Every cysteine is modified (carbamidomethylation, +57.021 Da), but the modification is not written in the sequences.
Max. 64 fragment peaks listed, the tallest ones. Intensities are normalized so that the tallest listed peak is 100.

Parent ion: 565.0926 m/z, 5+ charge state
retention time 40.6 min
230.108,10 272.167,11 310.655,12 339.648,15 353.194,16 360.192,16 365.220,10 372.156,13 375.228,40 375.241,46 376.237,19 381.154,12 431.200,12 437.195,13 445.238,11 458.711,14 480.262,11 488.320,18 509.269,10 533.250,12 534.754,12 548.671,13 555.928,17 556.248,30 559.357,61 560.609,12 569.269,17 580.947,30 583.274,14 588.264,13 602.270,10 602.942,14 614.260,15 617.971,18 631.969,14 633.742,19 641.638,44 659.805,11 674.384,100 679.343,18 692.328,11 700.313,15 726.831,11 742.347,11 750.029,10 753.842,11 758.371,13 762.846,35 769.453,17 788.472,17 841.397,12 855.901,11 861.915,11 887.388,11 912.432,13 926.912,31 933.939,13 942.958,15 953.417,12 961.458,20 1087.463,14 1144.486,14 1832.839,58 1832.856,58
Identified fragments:
375.241: y(3)
488.320: y(4)
559.357: y(5)
674.384: y(6)
480.262: b(5)
762.846: b(15) 2+
861.915: b(17) 2+
961.458: b(19) 2+
769.453: y(7)-H2O
753.842: b(15)-H2O 2+
1832.839: b(18)-H2O
Plausible peptides:
1. VSGHVVNAGDGQHEHPTQALLDALSIR 90%
Modifications: none; Molecular formula: C120H193N39O40; Calculated monoisotopic mass: 2820.4267 Da; Error: -0.0 ppm; Share of listed intensity explained: 31%; Backbone bonds with an ion: 8 of 26; Organism: Caulobacter vibrioides; Stretches of unproven order: V1-V5, V6-H15, P16-T17, Q18-A19, S25-R27

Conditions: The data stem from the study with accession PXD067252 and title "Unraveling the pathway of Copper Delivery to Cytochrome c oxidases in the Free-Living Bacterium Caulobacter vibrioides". Organism: Caulobacter vibrioides NA1000. Sample conditions: strain: NA1000; material: whole cells. Proteolysis: trypsin. Instrument = timsTOF Pro.